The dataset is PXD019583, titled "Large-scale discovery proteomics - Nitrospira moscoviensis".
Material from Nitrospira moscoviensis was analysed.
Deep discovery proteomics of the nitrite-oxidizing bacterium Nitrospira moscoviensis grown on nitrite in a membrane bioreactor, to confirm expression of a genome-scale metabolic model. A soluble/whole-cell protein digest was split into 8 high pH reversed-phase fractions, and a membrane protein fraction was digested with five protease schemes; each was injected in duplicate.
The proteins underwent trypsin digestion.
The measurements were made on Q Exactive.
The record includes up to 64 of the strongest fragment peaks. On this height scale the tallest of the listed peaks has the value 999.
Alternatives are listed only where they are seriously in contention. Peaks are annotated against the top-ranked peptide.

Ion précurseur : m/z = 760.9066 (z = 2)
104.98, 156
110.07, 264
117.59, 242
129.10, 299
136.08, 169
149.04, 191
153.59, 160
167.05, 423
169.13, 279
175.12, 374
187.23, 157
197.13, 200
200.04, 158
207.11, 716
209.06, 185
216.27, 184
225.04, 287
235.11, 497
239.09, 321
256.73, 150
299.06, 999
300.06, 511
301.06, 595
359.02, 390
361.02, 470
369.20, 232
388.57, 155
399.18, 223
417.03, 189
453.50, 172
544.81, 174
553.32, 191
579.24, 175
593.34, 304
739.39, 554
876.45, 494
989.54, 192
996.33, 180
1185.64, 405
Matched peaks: 175.12 [y1+], 369.20 [y3+], 553.32 [y5+], 739.39 [y6+], 876.45 [y7+], 989.54 [y8+], 544.81 [y9++], 593.34 [y10++], 235.11 [b2+], 207.11 [a2+], 110.07 [immonium H], 136.08 [immonium Y]
First choice: AYTPVLHWALGHR (99%)
Modifications: none
Molecular formula: C72H105N21O16
Theoretical neutral mass: 1519.8048 Da
Precursor error: -4.1 ppm
Bond coverage: 9 of 12
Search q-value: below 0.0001
Protein: Cation efflux system protein CzcA (czcA, A0A0K2GDU9)
Position in protein: 523-535
Protein's organism: Nitrospira moscoviensis
Precursor neutral mass: 1519.799 Da